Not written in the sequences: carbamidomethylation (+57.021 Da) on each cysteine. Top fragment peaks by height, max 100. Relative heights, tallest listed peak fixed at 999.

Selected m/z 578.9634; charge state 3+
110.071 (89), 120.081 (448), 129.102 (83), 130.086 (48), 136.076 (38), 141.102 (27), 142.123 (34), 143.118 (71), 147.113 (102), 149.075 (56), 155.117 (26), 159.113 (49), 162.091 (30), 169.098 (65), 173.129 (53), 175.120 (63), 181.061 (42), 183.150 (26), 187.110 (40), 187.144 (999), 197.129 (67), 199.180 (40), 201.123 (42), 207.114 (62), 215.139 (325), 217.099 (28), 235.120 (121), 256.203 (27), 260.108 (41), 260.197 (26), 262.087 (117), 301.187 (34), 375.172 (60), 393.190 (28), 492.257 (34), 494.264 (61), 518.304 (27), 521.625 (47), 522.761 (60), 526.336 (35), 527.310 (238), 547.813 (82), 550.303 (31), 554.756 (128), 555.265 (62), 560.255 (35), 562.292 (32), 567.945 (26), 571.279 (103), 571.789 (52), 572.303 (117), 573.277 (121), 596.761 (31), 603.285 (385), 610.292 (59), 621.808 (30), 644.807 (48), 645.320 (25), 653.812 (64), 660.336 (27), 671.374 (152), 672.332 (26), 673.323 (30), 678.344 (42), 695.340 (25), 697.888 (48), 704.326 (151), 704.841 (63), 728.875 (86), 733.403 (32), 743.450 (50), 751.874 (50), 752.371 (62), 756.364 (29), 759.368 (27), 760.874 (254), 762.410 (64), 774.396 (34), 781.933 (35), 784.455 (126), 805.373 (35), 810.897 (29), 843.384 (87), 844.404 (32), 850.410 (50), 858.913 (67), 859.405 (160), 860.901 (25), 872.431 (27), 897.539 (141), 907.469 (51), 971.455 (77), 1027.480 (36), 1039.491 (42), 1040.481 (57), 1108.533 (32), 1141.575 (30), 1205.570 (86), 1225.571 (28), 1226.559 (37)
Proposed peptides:
#1 TLLTTPHQSFDM(+15.99)SLK (confidence 0.99)
PTMs: oxidation on M12
Formula: C76H123N19O25S
Theoretical neutral mass: 1733.8658 Da
Mass error: +1.5 ppm
Matched intensity: 54%
Backbone bonds with an ion: 11 of 14
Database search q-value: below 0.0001
Measured neutral mass: 1733.868 Da
Order not shown by the fragments: T1-L2, F10-D11, M12-S13
Ion assignments: a2 187.144; Imm-F 120.081; y10^2 603.285; b2 215.139; y13^2 760.874; y12^2 704.326; y9^2 554.756; p-NH3^3 573.277; internal-PH 235.120; y1 147.113; Imm-H 110.071; y7 843.384; y13-CH4SO^2 728.875; y10 1205.570; y1-H2O 129.102; y8 971.455; b2-H2O 197.129; y11^2 653.812; y13-NH3^2 752.371; y4 494.264; y9-CH4SO^2 522.761; internal-SL-CO 173.129; y13-H2O^2 751.874; y1-NH3 130.086; y11-H2O^2 644.807; internal-SL 201.123; y11-CH4SO^2 621.808; y6 756.364; y2 260.197; y12-CH4SO^2 672.332; y12-H2O^2 695.340
Probably co-isolated: NM(+15.99)LLVGVDGPK/2 at m/z 579.81, with b2 262.087; y3 301.187; b3 375.172; y6 572.303; y7 671.374; y8 784.455; y9 897.539

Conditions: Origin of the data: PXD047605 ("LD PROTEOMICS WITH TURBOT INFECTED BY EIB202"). Source organism: Scophthalmus maximus. Experimental condition: material: liver lipid droplets; time: 48 hours post-injection; treatment: PBS injection (control). Digestion of the proteins employed trypsin. Acquired on Q Exactive HF with HCD.